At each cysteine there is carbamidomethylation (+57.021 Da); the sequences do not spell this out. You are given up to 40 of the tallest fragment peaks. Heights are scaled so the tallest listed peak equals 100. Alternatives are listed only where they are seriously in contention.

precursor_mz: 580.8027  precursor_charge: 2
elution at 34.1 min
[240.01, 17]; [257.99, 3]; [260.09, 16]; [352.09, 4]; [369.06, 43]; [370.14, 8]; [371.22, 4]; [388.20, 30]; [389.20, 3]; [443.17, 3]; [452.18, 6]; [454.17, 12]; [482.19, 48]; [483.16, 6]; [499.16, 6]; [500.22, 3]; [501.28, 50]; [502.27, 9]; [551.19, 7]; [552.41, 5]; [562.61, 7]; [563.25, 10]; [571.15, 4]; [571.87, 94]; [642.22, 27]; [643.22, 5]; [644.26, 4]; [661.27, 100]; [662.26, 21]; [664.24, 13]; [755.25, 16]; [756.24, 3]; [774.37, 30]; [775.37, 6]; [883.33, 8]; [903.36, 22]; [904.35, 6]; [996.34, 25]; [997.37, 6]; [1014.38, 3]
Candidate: EQELCLQLK
Confidence: firm, 99%
Elemental formula: C49H85N13O17S
Monoisotopic mass: 1159.5907 Da
Precursor error: +0.1 ppm
Backbone bonds with an ion: 7 of 8
Order taken from the database: E1-Q2
Labelled peaks: 260.09 y2, 388.20 y3, 501.28 y4, 661.27 y5, 774.37 y6, 903.36 y7, 452.18 y7^2+, 257.99 b2, 1014.38 b8, 443.17 y7-H2O^2+, 240.01 b2-H2O, 369.06 b3-H2O, 482.19 b4-H2O, 642.22 b5-H2O, 755.25 b6-H2O, 883.33 b7-H2O, 996.34 b8-H2O, 571.87 parent-H2O^2+, 389.20 y3 isotope, 502.27 y4 isotope, 662.26 y5 isotope, 775.37 y6 isotope, 904.35 y7 isotope

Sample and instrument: Instrument: Orbitrap Fusion ETD; fragmentation: CID. Fragment tolerance: 0.5 m/z. The peptides are synthetic standards.